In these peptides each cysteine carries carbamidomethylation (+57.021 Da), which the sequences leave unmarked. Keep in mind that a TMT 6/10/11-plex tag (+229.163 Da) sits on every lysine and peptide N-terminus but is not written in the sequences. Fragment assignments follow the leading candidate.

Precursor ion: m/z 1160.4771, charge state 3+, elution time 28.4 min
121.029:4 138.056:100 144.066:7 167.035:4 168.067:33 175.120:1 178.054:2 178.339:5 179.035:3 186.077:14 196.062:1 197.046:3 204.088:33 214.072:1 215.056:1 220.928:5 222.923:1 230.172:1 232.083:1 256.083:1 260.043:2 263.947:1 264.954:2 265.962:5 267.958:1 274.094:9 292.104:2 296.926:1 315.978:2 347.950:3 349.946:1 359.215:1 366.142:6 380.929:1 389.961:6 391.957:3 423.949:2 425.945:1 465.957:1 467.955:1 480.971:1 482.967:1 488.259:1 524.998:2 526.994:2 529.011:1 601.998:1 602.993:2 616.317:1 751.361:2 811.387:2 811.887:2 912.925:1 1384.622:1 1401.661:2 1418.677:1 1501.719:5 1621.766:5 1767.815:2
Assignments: y1 = 175.120; b1 = 359.215; b2 = 488.259; b3 = 616.317; ox HexNAc fragment = 138.056; ox HexNAc fragment = 144.066; ox HexNAc-2H2O = 168.067; ox HexNAc-H2O = 186.077; ox HexNAc = 204.088; ox NeuAc-H2O = 274.094; ox NeuAc = 292.104; ox HexHexNAc = 366.142; Y1 2+ = 811.387; Y2 2+ = 912.925; Y0 = 1418.677; Y1 = 1621.766; Y1+Fuc = 1767.815; whole tag = 230.172; Y1 2+ isotope = 811.887
Best match: EEQYN(+2059.73)STYR selected as M+1
Match confidence: 0.90
Modifications: an N-glycan of composition HexNAc4Hex5Fuc1NeuAc1 on N5; Monoisotopic mass: 3477.4026 Da; Intensity explained: 72%; Measured neutral mass: 3478.409 Da (M+1 peak); Order taken from the database: Y4-Y8

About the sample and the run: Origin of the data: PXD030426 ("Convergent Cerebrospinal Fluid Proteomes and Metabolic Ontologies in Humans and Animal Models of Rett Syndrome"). The study's record names Homo sapiens and Rattus norvegicus. The proteins had been digested by trypsin. Which instrument and fragmentation? Orbitrap Fusion Lumos and HCD.